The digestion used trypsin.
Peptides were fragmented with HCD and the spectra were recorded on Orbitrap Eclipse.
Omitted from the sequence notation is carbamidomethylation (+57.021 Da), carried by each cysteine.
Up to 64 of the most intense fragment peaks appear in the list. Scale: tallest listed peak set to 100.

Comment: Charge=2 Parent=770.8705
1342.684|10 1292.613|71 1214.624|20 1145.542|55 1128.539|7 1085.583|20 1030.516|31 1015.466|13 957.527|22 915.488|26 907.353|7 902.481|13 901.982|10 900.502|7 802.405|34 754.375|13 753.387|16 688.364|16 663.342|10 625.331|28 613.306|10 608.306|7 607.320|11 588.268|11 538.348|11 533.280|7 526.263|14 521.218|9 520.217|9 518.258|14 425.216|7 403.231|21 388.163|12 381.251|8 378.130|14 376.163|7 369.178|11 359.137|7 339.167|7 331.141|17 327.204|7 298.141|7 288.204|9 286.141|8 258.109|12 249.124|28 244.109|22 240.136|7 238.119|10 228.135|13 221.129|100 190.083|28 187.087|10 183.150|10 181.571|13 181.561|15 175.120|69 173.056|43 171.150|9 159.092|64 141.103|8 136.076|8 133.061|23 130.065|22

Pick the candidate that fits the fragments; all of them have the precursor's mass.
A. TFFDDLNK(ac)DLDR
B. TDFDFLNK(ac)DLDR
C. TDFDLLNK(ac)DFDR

A
The matched b and y ions number 10 for A, 6 for B and 1 for C.

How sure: 99%
Assigned peaks:
ion	m/z
y_1	175.120
a_2	221.129
b_2	249.124
int. FDD	378.130
y_3	403.231
y_4	518.258
y_5	688.364
y_6	802.405
y_7	915.488
y_8	1030.516
y_9	1145.542
y_10	1292.613